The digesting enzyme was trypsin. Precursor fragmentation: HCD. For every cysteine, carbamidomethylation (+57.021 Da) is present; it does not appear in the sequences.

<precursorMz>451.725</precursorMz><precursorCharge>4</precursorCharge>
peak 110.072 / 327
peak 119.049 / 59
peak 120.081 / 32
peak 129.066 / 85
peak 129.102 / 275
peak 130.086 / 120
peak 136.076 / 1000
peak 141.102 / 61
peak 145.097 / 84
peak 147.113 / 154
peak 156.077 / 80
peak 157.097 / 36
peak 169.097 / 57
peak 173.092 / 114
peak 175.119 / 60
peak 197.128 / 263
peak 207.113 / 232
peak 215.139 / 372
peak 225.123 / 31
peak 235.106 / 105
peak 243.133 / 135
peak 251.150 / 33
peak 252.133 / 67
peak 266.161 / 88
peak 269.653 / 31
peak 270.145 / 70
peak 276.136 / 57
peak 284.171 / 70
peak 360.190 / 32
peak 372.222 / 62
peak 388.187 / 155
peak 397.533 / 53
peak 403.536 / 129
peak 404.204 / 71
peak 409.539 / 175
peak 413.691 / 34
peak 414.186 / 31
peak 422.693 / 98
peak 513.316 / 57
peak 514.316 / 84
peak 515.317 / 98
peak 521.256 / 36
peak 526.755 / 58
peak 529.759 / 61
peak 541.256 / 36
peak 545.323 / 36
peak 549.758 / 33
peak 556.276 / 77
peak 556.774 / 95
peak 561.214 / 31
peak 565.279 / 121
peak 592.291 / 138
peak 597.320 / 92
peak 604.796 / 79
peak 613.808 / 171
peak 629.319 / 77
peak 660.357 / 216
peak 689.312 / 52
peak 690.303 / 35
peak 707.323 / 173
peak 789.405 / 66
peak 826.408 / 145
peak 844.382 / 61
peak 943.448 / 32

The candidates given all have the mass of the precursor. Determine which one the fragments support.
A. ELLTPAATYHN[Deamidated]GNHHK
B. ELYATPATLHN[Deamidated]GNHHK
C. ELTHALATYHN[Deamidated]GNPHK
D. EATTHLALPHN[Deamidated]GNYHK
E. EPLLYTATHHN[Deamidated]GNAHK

Selected: B, ELYATPATLHN[Deamidated]GNHHK. The matched b and y ions number 8 for A, 12 for B, 4 for C, 2 for D and 3 for E.

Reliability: 98%
Interpreted peaks: 147.113 y1, 284.171 y2, 592.291 y5, 707.323 y6, 844.382 y7, 422.693 y7++, 529.759 y9++, 565.279 y10++, 613.808 y11++, 409.539 y11+++, 521.256 y14+++, 243.133 b2, 129.102 y1-H2O, 130.086 y1-NH3, 266.161 y2-H2O, 404.204 y3-NH3, 690.303 y6-NH3, 556.276 y10-H2O++, 604.796 y11-H2O++, 225.123 b2-H2O, 388.187 b3-H2O, 215.139 a2, 141.102 int. PA-CO, 145.097 int. AT-CO, 169.097 int. PA, 173.092 int. AT, 207.113 int. YA-CO, 235.106 int. YA, 251.150 int. LH, 252.133 int. ATP-H2O, 270.145 int. ATP, 110.072 imm H, 136.076 imm Y, 556.774 y10-H2O++ isotope